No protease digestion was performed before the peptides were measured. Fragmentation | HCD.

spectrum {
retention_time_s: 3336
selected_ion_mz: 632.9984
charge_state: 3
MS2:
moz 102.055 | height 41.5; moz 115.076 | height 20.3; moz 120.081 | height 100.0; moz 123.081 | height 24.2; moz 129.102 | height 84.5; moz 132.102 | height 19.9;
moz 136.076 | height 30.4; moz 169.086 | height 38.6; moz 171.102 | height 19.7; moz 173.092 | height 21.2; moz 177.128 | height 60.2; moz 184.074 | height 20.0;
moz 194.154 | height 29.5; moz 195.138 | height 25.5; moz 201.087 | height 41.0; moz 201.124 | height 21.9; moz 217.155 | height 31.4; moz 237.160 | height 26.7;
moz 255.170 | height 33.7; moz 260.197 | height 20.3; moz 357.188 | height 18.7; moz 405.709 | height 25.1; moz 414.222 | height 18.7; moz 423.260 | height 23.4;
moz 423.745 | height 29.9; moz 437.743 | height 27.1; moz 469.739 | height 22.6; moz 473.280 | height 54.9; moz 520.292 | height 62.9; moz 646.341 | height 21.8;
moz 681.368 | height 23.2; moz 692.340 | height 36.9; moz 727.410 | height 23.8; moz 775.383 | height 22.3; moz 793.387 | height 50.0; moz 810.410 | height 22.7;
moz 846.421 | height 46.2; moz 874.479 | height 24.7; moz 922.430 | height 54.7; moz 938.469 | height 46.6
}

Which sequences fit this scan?
AERPLNEQIAEAEADKI
Match probability: 99%

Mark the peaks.
102.055 imm E; 132.102 y1; 173.092 a2; 201.087 b2; 260.197 y2; 357.188 b3; 405.709 b7^2; 469.739 b8^2; 646.341 y6; 681.368 b6; 775.383 y7; 793.387 b7-NH3; 810.410 b7; 846.421 y8; 938.469 b8